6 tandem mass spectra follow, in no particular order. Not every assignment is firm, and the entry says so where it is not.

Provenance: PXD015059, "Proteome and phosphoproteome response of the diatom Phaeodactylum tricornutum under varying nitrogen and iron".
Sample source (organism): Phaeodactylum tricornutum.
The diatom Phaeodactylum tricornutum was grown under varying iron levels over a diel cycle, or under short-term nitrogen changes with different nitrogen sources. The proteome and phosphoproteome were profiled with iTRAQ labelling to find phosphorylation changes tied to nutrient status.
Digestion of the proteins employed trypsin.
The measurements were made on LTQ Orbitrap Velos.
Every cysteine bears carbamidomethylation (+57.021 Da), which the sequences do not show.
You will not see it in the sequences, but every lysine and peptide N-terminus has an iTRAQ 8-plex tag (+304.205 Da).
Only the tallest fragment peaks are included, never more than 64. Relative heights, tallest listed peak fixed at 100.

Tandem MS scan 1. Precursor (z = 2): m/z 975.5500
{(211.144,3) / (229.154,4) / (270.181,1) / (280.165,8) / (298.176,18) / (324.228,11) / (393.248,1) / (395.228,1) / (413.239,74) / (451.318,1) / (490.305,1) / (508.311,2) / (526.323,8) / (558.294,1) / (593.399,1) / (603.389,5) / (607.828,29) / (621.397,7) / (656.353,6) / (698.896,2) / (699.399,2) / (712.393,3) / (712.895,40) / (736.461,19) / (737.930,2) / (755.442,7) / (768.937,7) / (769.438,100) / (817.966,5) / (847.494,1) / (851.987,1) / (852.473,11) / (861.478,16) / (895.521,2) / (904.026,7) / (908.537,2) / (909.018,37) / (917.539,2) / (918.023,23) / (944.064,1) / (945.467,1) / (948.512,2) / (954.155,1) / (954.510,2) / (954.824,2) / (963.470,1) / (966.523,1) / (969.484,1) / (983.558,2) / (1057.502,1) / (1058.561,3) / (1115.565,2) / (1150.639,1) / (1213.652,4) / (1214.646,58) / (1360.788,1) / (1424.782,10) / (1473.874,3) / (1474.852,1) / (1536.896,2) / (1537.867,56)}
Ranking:
  M(+15.99)VHEQLGVPIIPSLP, 98%
Bonds covered: 10 of 14
Protein: Uncharacterized protein (PTTT1_LOCUS15334, A0A8J9T9Z0)
Labelled peaks:
{(211.144,3) y2-H2O / (229.154,4) y2 / (270.181,1) internal LGV / (280.165,8) unknown / (298.176,18) y3-H2O / (324.228,11) internal PII / (393.248,1) unknown / (395.228,1) y4-H2O / (413.239,74) y4 / (451.318,1) unknown / (490.305,1) unknown / (508.311,2) y5-H2O / (526.323,8) y5 / (558.294,1) b7^2 / (593.399,1) unknown / (603.389,5) unknown / (607.828,29) b8^2 / (621.397,7) y6-H2O / (656.353,6) b9^2 / (698.896,2) unknown / (699.399,2) unknown / (712.393,3) unknown / (712.895,40) b10^2 / (736.461,19) y7 / (737.930,2) unknown / (755.442,7) unknown / (768.937,7) unknown / (769.438,100) b11^2 / (817.966,5) b12^2 / (847.494,1) unknown / (851.987,1) unknown / (852.473,11) b13-H2O^2 / (861.478,16) b13^2 / (895.521,2) unknown / (904.026,7) unknown / (908.537,2) unknown / (909.018,37) b14-H2O^2 / (917.539,2) unknown / (918.023,23) b14^2 / (944.064,1) unknown / (945.467,1) b5 / (948.512,2) unknown / (954.155,1) unknown / (954.510,2) unknown / (954.824,2) unknown / (963.470,1) unknown / (966.523,1) unknown / (969.484,1) unknown / (983.558,2) unknown / (1057.502,1) unknown / (1058.561,3) b6 / (1115.565,2) unknown / (1150.639,1) unknown / (1213.652,4) unknown / (1214.646,58) b8 / (1360.788,1) b10-CH4SO / (1424.782,10) b10 / (1473.874,3) b11-CH4SO / (1474.852,1) unknown / (1536.896,2) unknown / (1537.867,56) b11}

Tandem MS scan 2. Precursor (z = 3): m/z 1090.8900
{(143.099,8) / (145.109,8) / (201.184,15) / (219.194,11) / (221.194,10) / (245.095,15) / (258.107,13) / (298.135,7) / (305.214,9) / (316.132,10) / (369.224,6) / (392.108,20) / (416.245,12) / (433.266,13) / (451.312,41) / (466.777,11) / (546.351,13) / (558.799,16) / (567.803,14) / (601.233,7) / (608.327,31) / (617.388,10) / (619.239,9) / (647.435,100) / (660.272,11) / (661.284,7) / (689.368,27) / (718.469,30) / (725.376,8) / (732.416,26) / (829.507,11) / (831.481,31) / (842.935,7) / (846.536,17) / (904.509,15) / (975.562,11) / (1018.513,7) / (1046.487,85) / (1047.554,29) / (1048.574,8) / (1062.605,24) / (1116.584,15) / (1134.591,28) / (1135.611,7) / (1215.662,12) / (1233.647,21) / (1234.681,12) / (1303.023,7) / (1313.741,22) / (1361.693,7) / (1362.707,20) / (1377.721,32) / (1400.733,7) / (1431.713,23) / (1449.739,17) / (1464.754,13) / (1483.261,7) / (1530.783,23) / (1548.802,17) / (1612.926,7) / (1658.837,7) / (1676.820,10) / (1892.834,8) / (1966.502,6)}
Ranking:
  QIADVTDSVESVQESPM(+15.99)ASEQAPVK isolated at M+1, 85%
  QIADVTDSVESVQESP(+15.99)MASEQAPVK isolated at M+1, 5%
Bonds covered: 19 of 24
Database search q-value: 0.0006
Protein: CS domain-containing protein (PTTT1_LOCUS4428, A0A8J9SNE4)
Labelled peaks (first sequence):
{(143.099,8) unknown / (145.109,8) unknown / (201.184,15) unknown / (219.194,11) unknown / (221.194,10) unknown / (245.095,15) internal PM(+15.99) / (258.107,13) internal QE / (298.135,7) unknown / (305.214,9) unknown / (316.132,10) internal PM(+15.99)A / (369.224,6) unknown / (392.108,20) unknown / (416.245,12) unknown / (433.266,13) b1 / (451.312,41) y1 / (466.777,11) unknown / (546.351,13) b2 / (558.799,16) y8-NH3^2 / (567.803,14) unknown / (601.233,7) unknown / (608.327,31) unknown / (617.388,10) b3 / (619.239,9) unknown / (647.435,100) y3 / (660.272,11) unknown / (661.284,7) unknown / (689.368,27) y10^2 / (718.469,30) y4 / (725.376,8) unknown / (732.416,26) b4 / (829.507,11) y5-NH3 / (831.481,31) b5 / (842.935,7) unknown / (846.536,17) y5 / (904.509,15) unknown / (975.562,11) y6 / (1018.513,7) unknown / (1046.487,85) unknown / (1047.554,29) b7 / (1048.574,8) unknown / (1062.605,24) y7 / (1116.584,15) b8-H2O / (1134.591,28) b8 / (1135.611,7) unknown / (1215.662,12) b9-H2O / (1233.647,21) b9 / (1234.681,12) unknown / (1303.023,7) unknown / (1313.741,22) unknown / (1361.693,7) unknown / (1362.707,20) b10 / (1377.721,32) y10 / (1400.733,7) unknown / (1431.713,23) b11-H2O / (1449.739,17) b11 / (1464.754,13) y11 / (1483.261,7) unknown / (1530.783,23) b12-H2O / (1548.802,17) b12 / (1612.926,7) unknown / (1658.837,7) b13-H2O / (1676.820,10) unknown / (1892.834,8) unknown / (1966.502,6) unknown}

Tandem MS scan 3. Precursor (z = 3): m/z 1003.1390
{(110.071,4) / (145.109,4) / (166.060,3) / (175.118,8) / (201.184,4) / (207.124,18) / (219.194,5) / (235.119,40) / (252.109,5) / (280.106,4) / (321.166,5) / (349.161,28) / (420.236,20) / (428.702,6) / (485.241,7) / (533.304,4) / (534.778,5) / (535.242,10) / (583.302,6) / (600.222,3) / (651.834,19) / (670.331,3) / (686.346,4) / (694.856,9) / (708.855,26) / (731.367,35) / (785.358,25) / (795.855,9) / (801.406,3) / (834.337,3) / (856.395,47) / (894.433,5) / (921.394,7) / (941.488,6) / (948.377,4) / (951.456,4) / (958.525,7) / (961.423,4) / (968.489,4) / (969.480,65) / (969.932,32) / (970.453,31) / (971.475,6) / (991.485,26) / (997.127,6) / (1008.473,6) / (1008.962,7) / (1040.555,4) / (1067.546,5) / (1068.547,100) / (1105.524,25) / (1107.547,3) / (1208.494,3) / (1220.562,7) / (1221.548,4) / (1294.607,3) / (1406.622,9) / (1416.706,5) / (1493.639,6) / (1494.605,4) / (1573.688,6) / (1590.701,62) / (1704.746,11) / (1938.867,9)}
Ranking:
  DYSDAIVPHNPSGEDNPYPVGSSER isolated at M+1, 99%
Bonds covered: 19 of 24
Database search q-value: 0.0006
Protein: Uncharacterized protein (PHATRDRAFT_45689, B7FYJ4)
Labelled peaks:
{(110.071,4) Imm-H / (145.109,4) unknown / (166.060,3) unknown / (175.118,8) y1 / (201.184,4) unknown / (207.124,18) internal PH-CO / (219.194,5) unknown / (235.119,40) internal PH / (252.109,5) internal HN / (280.106,4) unknown / (321.166,5) unknown / (349.161,28) internal PHN / (420.236,20) b1 / (428.702,6) unknown / (485.241,7) unknown / (533.304,4) unknown / (534.778,5) unknown / (535.242,10) y5 / (583.302,6) b2 / (600.222,3) internal PSGEDN / (651.834,19) b9^2 / (670.331,3) b3 / (686.346,4) unknown / (694.856,9) unknown / (708.855,26) b10^2 / (731.367,35) y7 / (785.358,25) b4 / (795.855,9) y15^2 / (801.406,3) unknown / (834.337,3) unknown / (856.395,47) b5 / (894.433,5) y8 / (921.394,7) y17^2 / (941.488,6) a6 / (948.377,4) unknown / (951.456,4) b15^2 / (958.525,7) unknown / (961.423,4) y18-NH3^2 / (968.489,4) unknown / (969.480,65) b6 / (969.932,32) y18^2 / (970.453,31) unknown / (971.475,6) unknown / (991.485,26) y9 / (997.127,6) precursor-NH3^3 / (1008.473,6) b16^2 / (1008.962,7) unknown / (1040.555,4) a7 / (1067.546,5) unknown / (1068.547,100) b7 / (1105.524,25) y10 / (1107.547,3) unknown / (1208.494,3) unknown / (1220.562,7) y11 / (1221.548,4) unknown / (1294.607,3) unknown / (1406.622,9) y13 / (1416.706,5) b10 / (1493.639,6) y14 / (1494.605,4) unknown / (1573.688,6) y15-NH3 / (1590.701,62) y15 / (1704.746,11) y16 / (1938.867,9) y18}

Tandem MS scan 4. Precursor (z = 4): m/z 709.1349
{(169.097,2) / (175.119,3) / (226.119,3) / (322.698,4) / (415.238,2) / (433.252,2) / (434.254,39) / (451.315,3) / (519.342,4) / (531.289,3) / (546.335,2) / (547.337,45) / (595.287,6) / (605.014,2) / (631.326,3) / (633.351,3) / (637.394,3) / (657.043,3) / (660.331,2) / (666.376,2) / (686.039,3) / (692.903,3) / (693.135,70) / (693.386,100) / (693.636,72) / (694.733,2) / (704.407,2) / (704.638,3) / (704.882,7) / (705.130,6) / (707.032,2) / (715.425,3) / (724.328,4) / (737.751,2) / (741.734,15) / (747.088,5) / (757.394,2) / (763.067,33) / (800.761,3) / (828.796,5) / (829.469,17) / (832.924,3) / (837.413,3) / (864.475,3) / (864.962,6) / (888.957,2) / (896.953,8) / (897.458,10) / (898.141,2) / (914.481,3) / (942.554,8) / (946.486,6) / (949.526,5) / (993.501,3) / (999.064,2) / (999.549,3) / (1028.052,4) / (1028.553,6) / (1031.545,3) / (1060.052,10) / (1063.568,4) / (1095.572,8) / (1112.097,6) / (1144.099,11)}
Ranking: no confident match

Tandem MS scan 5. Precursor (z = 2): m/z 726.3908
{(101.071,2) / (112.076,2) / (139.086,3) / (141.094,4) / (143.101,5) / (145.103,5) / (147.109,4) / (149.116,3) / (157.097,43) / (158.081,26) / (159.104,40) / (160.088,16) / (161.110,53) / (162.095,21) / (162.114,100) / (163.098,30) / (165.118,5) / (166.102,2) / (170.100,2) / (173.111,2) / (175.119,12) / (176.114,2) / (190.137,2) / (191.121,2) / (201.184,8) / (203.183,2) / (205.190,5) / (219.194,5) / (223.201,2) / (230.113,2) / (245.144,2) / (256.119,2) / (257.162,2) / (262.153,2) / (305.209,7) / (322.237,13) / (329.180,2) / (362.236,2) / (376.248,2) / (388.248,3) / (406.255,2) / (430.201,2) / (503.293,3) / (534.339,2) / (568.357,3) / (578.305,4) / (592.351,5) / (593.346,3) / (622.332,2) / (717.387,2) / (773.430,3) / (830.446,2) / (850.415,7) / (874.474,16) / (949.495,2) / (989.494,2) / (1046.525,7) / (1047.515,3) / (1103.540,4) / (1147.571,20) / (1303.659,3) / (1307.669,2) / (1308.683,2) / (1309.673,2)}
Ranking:
  TGN(+0.98)TGNVTQVR, 90%
Bonds covered: 7 of 10
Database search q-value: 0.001
Protein: 40S ribosomal protein S28 (PTTT1_LOCUS34572, A0A8J9X957)
Labelled peaks:
{(101.071,2) Imm-Q / (112.076,2) unknown / (139.086,3) unknown / (141.094,4) unknown / (143.101,5) unknown / (145.103,5) unknown / (147.109,4) unknown / (149.116,3) unknown / (157.097,43) unknown / (158.081,26) unknown / (159.104,40) unknown / (160.088,16) unknown / (161.110,53) unknown / (162.095,21) unknown / (162.114,100) unknown / (163.098,30) unknown / (165.118,5) unknown / (166.102,2) unknown / (170.100,2) unknown / (173.111,2) unknown / (175.119,12) y1 / (176.114,2) unknown / (190.137,2) unknown / (191.121,2) unknown / (201.184,8) unknown / (203.183,2) unknown / (205.190,5) unknown / (219.194,5) unknown / (223.201,2) unknown / (230.113,2) unknown / (245.144,2) unknown / (256.119,2) unknown / (257.162,2) y2-NH3 / (262.153,2) unknown / (305.209,7) unknown / (322.237,13) unknown / (329.180,2) unknown / (362.236,2) unknown / (376.248,2) unknown / (388.248,3) unknown / (406.255,2) b1 / (430.201,2) unknown / (503.293,3) y4 / (534.339,2) unknown / (568.357,3) unknown / (578.305,4) b3 / (592.351,5) unknown / (593.346,3) unknown / (622.332,2) unknown / (717.387,2) precursor-H2O^2 / (773.430,3) y7 / (830.446,2) unknown / (850.415,7) b6 / (874.474,16) y8 / (949.495,2) b7 / (989.494,2) y9 / (1046.525,7) y10 / (1047.515,3) unknown / (1103.540,4) unknown / (1147.571,20) unknown / (1303.659,3) unknown / (1307.669,2) unknown / (1308.683,2) unknown / (1309.673,2) unknown}

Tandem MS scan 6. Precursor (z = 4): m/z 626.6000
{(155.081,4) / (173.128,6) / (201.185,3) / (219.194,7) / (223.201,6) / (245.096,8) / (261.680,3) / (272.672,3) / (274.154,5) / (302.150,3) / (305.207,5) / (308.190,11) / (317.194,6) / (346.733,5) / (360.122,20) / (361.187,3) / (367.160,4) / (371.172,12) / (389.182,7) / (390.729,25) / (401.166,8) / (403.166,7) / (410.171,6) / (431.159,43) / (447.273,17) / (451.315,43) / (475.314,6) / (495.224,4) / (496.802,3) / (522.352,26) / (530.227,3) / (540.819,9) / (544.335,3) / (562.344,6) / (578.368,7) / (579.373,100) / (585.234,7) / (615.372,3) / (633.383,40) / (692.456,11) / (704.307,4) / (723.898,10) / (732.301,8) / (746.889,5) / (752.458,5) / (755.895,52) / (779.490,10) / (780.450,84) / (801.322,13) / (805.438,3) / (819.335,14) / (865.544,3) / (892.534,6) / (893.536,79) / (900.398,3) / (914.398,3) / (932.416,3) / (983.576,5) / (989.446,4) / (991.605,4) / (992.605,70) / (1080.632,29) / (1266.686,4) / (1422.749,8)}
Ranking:
  GISAFIVPM(+15.99)DAPGFSLGAK isolated at M+1, 85%
  GISAFIVP(+15.99)MDAPGFSLGAK isolated at M+1, 10%
Bonds covered: 14 of 18
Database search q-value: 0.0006
Protein: Short-chain specific acyl-CoA dehydrogenase, mitochondrial (ACD1, B5Y5R5)
Labelled peaks (first sequence):
{(155.081,4) internal PG / (173.128,6) unknown / (201.185,3) unknown / (219.194,7) unknown / (223.201,6) unknown / (245.096,8) internal PM(+15.99) / (261.680,3) y2^2 / (272.672,3) unknown / (274.154,5) unknown / (302.150,3) internal PGF / (305.207,5) unknown / (308.190,11) unknown / (317.194,6) unknown / (346.733,5) y4^2 / (360.122,20) internal PM(+15.99)D / (361.187,3) unknown / (367.160,4) unknown / (371.172,12) unknown / (389.182,7) internal PGFS / (390.729,25) unknown / (401.166,8) unknown / (403.166,7) unknown / (410.171,6) unknown / (431.159,43) internal PM(+15.99)DA / (447.273,17) unknown / (451.315,43) y1 / (475.314,6) b2 / (495.224,4) unknown / (496.802,3) unknown / (522.352,26) y2 / (530.227,3) unknown / (540.819,9) y8^2 / (544.335,3) b3-H2O / (562.344,6) b3 / (578.368,7) unknown / (579.373,100) y3 / (585.234,7) internal PM(+15.99)DAPG / (615.372,3) b4-H2O / (633.383,40) b4 / (692.456,11) y4 / (704.307,4) unknown / (723.898,10) y12-CH4SO^2 / (732.301,8) unknown / (746.889,5) y12-H2O^2 / (752.458,5) a5 / (755.895,52) y12^2 / (779.490,10) y5 / (780.450,84) b5 / (801.322,13) unknown / (805.438,3) unknown / (819.335,14) unknown / (865.544,3) a6 / (892.534,6) unknown / (893.536,79) b6 / (900.398,3) unknown / (914.398,3) unknown / (932.416,3) unknown / (983.576,5) y7 / (989.446,4) unknown / (991.605,4) unknown / (992.605,70) b7 / (1080.632,29) y8 / (1266.686,4) y10 / (1422.749,8) b11}